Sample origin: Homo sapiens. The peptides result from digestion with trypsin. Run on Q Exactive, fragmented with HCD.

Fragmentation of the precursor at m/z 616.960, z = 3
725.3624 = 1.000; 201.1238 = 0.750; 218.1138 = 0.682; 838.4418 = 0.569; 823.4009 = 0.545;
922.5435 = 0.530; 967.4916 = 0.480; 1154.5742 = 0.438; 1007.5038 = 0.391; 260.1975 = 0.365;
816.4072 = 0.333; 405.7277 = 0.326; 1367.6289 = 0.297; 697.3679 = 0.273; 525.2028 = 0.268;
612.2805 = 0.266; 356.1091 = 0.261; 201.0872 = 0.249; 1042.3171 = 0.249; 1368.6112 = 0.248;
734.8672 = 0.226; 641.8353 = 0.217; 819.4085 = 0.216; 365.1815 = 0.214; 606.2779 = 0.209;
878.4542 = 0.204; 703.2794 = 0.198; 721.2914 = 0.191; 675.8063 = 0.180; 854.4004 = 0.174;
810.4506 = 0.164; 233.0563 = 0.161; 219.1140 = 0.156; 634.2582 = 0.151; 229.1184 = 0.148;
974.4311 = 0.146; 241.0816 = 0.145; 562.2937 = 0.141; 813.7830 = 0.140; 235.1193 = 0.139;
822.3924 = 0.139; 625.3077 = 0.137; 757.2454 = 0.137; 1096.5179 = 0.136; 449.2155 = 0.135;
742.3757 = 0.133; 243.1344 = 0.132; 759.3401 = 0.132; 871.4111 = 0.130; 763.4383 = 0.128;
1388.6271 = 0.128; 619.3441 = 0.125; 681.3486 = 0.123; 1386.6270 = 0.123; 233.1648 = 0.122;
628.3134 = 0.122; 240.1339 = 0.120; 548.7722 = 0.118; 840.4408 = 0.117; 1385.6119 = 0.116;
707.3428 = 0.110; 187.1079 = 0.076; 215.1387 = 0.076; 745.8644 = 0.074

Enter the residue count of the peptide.
Peptide length = 16 residues.

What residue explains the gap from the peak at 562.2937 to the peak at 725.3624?
The gap amounts to 163.0687; the matching residue is tyrosine (Y) at residue mass 163.0633.

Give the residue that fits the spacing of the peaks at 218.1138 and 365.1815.
That is a gap of 147.0677, so it matches phenylalanine (F) (residue mass 147.0684).

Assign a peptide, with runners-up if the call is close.
LPHVDYIEEDSSVFAQ (prob. 0.99)

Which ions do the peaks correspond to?
- 725.3624: b6+
- 218.1138: y2+
- 838.4418: b7+
- 967.4916: b8+
- 1367.6289: b12-H2O+
- 697.3679: a6+
- 612.2805: int(PHVDY)
- 201.0872: y2-NH3+
- 365.1815: y3+
- 606.2779: b10++
- 810.4506: a7+
- 562.2937: b5+
- 1096.5179: b9+
- 449.2155: int(PHVD)
- 1386.6270: b12+ 13C
- 548.7722: b9++
- 1385.6119: b12+
- 707.3428: b6-H2O+

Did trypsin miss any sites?
No missed sites.

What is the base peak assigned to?
Ion b6+ is the peak at m/z 725.3624: the first 6 residues (LPHVDY), charge 1+.

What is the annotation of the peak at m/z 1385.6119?
You are looking at b12+ at m/z 1385.6119, which corresponds to the first 12 residues (LPHVDYIEEDSS), charge 1+.